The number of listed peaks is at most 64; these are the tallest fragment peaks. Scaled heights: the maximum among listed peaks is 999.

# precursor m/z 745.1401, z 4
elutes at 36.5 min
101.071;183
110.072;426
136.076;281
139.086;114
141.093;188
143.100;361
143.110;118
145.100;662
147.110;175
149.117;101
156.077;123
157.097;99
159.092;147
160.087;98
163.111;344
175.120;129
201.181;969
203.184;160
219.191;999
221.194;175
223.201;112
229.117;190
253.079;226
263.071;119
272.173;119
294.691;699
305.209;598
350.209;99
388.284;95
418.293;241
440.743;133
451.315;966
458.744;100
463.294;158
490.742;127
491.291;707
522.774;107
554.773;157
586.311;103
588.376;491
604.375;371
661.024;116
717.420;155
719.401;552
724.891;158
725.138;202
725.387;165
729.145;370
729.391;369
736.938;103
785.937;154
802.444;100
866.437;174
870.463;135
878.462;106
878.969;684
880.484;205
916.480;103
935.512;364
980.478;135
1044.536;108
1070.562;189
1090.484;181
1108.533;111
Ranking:
  [+304.2054]-WLDM[+15.9949]NQLGEK[+304.2054]EEYEHK[+304.2054] [99%]
Molecular formula: C111[13C]21H205N32[15N]3O40S
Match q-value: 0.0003
Residues whose order the peaks leave open: G8-E9, K10-E12
Identified fragments:
mz,ion
101.071,Q immonium
110.072,H immonium
136.076,Y immonium
159.092,W immonium
229.117,int(LD)
263.071,int(DM[+15.9949])
294.691,y2^2
350.209,y3-H2O^2
440.743,y4^2
451.315,y1
463.294,a1
491.291,b1
586.311,y9^3
588.376,y2
604.375,b2
717.420,y3
719.401,b3
729.145,parent-CH4SO^4
729.391,parent-CH4SO^4 isotope
785.937,y7^2
866.437,b4
870.463,y9-NH3^2
878.969,y9^2
880.484,y4
916.480,b5-CH4SO
935.512,y10^2
980.478,b5
1044.536,b6-CH4SO
1108.533,b6

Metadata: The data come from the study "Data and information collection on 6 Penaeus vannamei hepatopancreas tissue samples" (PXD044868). The analysed material came from Penaeus vannamei. Experimental condition: material: hepatopancreas; treatment: white spot syndrome virus infection; time: 12 h post infection. Proteins were subjected to digestion with trypsin. These spectra were measured on Q Exactive HF.